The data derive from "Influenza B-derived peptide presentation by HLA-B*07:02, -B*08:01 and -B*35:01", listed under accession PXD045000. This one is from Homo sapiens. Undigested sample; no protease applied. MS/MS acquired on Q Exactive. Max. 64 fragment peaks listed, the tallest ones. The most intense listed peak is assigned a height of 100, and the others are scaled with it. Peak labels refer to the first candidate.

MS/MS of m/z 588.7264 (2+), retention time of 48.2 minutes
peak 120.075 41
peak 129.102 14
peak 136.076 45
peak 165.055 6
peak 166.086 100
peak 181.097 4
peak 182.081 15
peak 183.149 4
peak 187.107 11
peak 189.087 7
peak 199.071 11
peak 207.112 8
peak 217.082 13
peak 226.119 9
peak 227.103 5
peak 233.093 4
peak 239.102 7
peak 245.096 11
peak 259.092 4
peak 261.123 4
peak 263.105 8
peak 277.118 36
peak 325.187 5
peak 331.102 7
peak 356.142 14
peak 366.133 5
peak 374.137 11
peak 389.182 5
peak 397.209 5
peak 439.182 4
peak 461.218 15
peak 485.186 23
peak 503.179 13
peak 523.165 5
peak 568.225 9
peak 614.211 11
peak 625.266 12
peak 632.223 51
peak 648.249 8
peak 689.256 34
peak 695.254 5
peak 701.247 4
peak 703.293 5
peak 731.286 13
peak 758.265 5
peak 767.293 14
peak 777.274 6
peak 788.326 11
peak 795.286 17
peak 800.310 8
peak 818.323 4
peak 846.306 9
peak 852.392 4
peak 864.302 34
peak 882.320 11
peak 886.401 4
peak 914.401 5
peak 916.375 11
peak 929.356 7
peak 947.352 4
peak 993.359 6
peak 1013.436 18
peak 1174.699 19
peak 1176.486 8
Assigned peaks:
166.086: y1 +F
245.096: b2 +M[Oxidation]P
374.137: b3 +E
503.179: b4 +E
632.223: b5 +E
795.286: b6 +Y
882.320: b7 +S
277.118: y2-18
181.097: b2-64
439.182: b4-64
568.225: b5-64
614.211: b5-18
731.286: b6-64
777.274: b6-18
818.323: b7-64
864.302: b7-18
993.359: b8-18
767.293: a6
189.087: internal-SE-28
199.071: internal-SE-18
217.082: internal-SE
227.103: internal-PE
259.092: internal-EE
356.142: internal-PEE
485.186: internal-PEEE
648.249: internal-PEEEY
136.076: Imm-Y
Shortlist: {"M[Oxidation]PEEEYSEF": 0.99}
PTMs: oxidation on M1
Calculated monoisotopic mass: 1175.4329 Da
Error: +4.6 ppm
Protein match: Ras GTPase-activating protein 1 (RASA1, P20936)
Residues: 718-726
Taxon: Homo sapiens
Residues the ladder does not order: M1-P2